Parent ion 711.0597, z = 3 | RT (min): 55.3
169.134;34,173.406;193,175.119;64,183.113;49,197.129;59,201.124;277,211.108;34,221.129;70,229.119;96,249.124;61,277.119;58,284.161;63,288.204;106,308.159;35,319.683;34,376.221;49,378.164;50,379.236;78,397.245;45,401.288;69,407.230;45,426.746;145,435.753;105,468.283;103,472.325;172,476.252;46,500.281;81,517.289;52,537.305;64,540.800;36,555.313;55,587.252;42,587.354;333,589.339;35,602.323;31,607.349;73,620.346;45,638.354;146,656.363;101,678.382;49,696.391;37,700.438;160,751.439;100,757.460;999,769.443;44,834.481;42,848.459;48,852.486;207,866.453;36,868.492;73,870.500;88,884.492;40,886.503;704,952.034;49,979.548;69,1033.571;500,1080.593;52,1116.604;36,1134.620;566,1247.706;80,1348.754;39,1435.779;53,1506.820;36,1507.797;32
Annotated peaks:
175.119  y1
288.204  y2
401.288  y3
472.325  y4
587.354  y5
700.438  y6
757.460  y7
379.236  y7²⁺
886.503  y8
1033.571  y9
517.289  y9²⁺
1134.620  y10
1247.706  y11
1348.754  y12
1435.779  y13
1506.820  y14
952.034  y18²⁺
229.119  b2
696.391  b7
868.492  y8-H2O
1116.604  y10-H2O
211.108  b2-H2O
308.159  b3-H2O
407.230  b4-H2O
607.349  b6-H2O
678.382  b7-H2O
979.548  b10-H2O
1080.593  b11-H2O
201.124  a2
169.134  int VP-CO
197.129  int VP
221.129  int TF-CO
249.124  int TF
277.119  int FE
284.161  int PVS
397.245  int PVSI
468.283  int PVSIA
555.313  int PVSIAS
Putative peptide: EVPVSIASTITFEGLDALLR (very strong)
PTMs: none | Elemental formula: C96H159N23O31 | Matched intensity: 74% | Bonds covered: 15 of 19 | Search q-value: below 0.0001 | Protein match: Phosphorylated carbohydrates phosphatase (FEAC_25140, A0A0D8FU21) | Protein positions: 112-131 | Precursor neutral mass: 2130.157 Da

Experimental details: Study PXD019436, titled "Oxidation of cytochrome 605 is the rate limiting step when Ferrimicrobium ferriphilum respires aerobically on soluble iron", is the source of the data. Sample source (organism): Ferrimicrobium acidiphilum DSM 19497. Sample details: strain: DSM 19497; material: cells. Proteins were subjected to digestion with trypsin. Run on Orbitrap Fusion, fragmented with HCD.